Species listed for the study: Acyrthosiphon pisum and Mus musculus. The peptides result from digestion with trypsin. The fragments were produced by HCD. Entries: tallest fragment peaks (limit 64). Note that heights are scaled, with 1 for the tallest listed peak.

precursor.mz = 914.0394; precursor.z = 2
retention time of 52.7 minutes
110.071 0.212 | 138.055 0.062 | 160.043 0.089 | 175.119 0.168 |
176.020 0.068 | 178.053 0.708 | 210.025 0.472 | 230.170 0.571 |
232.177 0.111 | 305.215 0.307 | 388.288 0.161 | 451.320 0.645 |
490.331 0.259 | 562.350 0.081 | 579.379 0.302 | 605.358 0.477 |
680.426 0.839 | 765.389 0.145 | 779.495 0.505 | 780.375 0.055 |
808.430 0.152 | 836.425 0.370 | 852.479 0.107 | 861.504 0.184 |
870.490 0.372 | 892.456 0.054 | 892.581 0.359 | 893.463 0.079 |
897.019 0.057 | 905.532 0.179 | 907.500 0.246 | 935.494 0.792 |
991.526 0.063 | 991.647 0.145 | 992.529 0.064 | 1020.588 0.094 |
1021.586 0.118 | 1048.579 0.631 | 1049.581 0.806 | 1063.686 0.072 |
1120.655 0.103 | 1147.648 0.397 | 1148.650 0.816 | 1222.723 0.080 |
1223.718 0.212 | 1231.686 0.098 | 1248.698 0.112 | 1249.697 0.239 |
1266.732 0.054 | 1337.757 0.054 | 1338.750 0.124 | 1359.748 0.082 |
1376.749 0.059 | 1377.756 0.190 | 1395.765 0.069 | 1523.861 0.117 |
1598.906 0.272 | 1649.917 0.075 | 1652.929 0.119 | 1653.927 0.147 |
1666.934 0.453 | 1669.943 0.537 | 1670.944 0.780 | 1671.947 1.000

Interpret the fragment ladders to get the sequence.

Precursor m/z 914.0394, charge 2+, neutral mass 1826.064 Da.

Reading from the C-terminal end, the y series starts at water plus a proton (19.018):
y1 451.320: +432.302 = K(+304.21)
y2 579.379: +128.059 = Q
y3 680.426: +101.047 = T
y4 779.495: +99.069 = V
y5 892.581: +113.086 = L/I
y6 991.647: +99.066 = V
y8 1222.723: +231.076 = perhaps A + C(+57.02) (order unknown)
Last y ion to MH+: 604.35 = a gap, not read here

b series read N-terminus first; origin at a proton (1.007):
b2 490.331: +489.324 = perhaps G + K(+304.21) (order unknown)
b3 605.358: +115.027 = D
b4 765.389: +160.031 = C(+57.02)
b5 836.425: +71.036 = A
b6 935.494: +99.069 = V
b7 1048.579: +113.085 = L/I
b8 1147.648: +99.069 = V
b9 1248.698: +101.050 = T
b10 1376.749: +128.051 = Q
From the end of the b ladder to the whole peptide (MH+, less water): 432.31 = K(+304.21)

From these steps alone: [489.324]DC[+57.0215]AVLVTQK[+304.2071]. L stands for leucine or isoleucine, which have the same mass.

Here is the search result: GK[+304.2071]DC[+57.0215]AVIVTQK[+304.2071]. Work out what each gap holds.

The gap of 489.324 is GK[+304.2071], calculated 489.324.
Whole peptide: calculated 1826.058 Da, measured 1826.064.

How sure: very high
Fragment annotation:
680.426 y3
1049.581 b7 M+1
935.494 b6
451.320 y1
1048.579 b7
779.495 y4
605.358 b3
1147.648 b8
836.425 b5
892.581 y5
305.215 intact tag
579.379 y2
490.331 b2
907.500 a6
905.532 parent-NH3^2
808.430 a5
765.389 b4
991.647 y6
1021.586 a7 M+1
1248.698 b9
1020.588 a7
562.350 y2-NH3
1222.723 y8
1376.749 b10